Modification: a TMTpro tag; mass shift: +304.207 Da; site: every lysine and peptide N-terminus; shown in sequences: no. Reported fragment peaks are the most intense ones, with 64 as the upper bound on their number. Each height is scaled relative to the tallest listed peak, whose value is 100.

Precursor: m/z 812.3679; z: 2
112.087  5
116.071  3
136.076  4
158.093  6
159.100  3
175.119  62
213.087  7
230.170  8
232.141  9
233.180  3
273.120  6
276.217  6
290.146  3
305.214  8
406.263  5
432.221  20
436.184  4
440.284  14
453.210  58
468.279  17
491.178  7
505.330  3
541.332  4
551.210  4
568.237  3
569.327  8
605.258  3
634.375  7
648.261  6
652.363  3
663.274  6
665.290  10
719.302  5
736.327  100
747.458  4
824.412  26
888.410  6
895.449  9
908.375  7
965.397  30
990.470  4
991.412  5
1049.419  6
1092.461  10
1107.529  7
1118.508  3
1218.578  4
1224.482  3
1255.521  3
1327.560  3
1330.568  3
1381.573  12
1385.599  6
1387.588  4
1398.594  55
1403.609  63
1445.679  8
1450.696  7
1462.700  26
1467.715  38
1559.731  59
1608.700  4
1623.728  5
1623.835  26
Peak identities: 112.087 -> R-17 immonium; 136.076 -> Y immonium; 158.093 -> y1-17; 175.119 -> y1; 273.120 -> y2-17; 290.146 -> y2; 305.214 -> whole tag; 436.184 -> y3-17; 440.284 -> a1; 453.210 -> y3; 468.279 -> b1; 491.178 -> int. PDYD; 541.332 -> a2; 551.210 -> y4-17; 568.237 -> y4; 569.327 -> b2; 648.261 -> y5-17; 652.363 -> b3-64; 665.290 -> y5; 719.302 -> y6-17; 736.327 -> y6; 824.412 -> b5-64; 888.410 -> b5; 895.449 -> b6-64; 908.375 -> y8; 991.412 -> y9-64; 1092.461 -> y10-64; 1107.529 -> b8-64; 1623.728 -> prec
First choice: YTM(+15.99)GDAPDYDR
Assignment confidence: 99%
Molecular formula: C63[13C]7H103N15[15N]2O25S; Monoisotopic mass: 1622.7207 Da; Precursor error: +0.3 ppm; Explained intensity: 48%; Bond coverage: 9 of 10; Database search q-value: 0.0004; Observed mass: 1622.721 Da; Order not fixed by the main ion series: G4-D5

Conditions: The material is from Homo sapiens. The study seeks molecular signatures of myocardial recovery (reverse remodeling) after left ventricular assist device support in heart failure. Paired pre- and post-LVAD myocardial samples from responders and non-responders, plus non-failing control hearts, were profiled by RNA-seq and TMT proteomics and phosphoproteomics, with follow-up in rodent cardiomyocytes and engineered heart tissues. The protease used was trypsin. Acquisition instrument: Q Exactive HF-X. Fragment m/z values are singly charged equivalents where a charge could be assigned, and as recorded otherwise.